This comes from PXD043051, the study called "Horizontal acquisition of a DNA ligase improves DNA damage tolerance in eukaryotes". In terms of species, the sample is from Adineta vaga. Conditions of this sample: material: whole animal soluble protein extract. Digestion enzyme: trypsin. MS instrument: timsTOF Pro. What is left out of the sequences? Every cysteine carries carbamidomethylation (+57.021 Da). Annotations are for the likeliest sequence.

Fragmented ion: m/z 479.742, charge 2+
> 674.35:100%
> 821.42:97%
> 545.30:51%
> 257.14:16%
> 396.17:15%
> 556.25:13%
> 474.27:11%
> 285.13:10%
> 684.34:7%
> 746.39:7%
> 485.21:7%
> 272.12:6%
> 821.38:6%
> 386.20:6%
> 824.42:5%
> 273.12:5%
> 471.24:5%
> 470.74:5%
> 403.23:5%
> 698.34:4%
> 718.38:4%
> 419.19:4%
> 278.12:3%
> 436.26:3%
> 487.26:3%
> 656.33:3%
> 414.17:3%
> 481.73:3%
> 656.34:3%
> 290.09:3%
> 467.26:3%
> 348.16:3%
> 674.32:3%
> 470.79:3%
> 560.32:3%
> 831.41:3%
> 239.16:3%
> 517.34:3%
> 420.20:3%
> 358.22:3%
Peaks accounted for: 257.14 is a2; 272.12 is EAA internal; 273.12 is y2-17; 285.13 is b2; 386.20 is y3-17; 396.17 is b3-18; 403.23 is y3; 414.17 is b3; 419.19 is FEAA internal; 470.74 is parent-18(2+); 471.24 is parent-18(2+) M+1; 474.27 is y4; 485.21 is b4; 545.30 is y5; 556.25 is b5; 656.34 is y6-18; 674.35 is y6; 821.42 is y7
Peptide call: HFEAAIDR
Reliability: near certain
Modifications: none; Formula: C42H63N13O13; Calculated mass: 957.4668 Da; Intensity explained: 82%; Cleavages seen: 5 of 7; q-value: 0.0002; Precursor neutral mass: 957.469 Da